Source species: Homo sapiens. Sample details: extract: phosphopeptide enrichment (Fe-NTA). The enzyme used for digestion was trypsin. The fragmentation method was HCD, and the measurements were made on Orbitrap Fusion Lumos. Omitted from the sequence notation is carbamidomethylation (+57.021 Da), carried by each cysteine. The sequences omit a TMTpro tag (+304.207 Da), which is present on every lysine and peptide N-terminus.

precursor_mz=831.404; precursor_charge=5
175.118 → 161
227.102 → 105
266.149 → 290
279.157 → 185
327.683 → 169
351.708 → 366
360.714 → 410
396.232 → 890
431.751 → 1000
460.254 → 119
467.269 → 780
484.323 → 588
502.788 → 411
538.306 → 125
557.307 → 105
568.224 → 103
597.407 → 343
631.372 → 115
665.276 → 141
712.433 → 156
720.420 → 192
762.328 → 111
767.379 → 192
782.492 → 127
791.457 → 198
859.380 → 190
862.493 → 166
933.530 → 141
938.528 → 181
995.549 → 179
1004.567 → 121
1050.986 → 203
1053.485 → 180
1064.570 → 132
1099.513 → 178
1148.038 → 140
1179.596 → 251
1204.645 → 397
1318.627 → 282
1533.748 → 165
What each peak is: y1 (175.118) | internal-EP (227.102) | internal-PPA (266.149) | internal-PPAPP (460.254) | y4 (484.323) | internal-PPAPPP (557.307) | internal-PPEED (568.224) | y5 (597.407) | b4-H2O (631.372) | internal-PPPEED (665.276) | y6 (712.433) | b5 (720.420) | y14-H3PO4^2+ (767.379) | b6 (791.457) | b7 (862.493) | b8 (933.530) | y8 (938.528) | y9 (995.549) | b9 (1004.567) | y19-H3PO4^2+ (1050.986) | y10-H3PO4 (1064.570) | y20-H3PO4^2+ (1099.513) | y21-H3PO4^2+ (1148.038) | y11-H3PO4 (1179.596) | b11 (1204.645) | y14-H3PO4 (1533.748)
Leading candidate: TAATAAAAAAEPPAPPPPPPPEEDPEQDS[Phospho]GPEDLPLVR (90%)
Formula: C173[13C]7H280N43[15N]2O65P
Bond coverage: 12 of 37
Organism: Homo sapiens
Observed mass: 4151.984 Da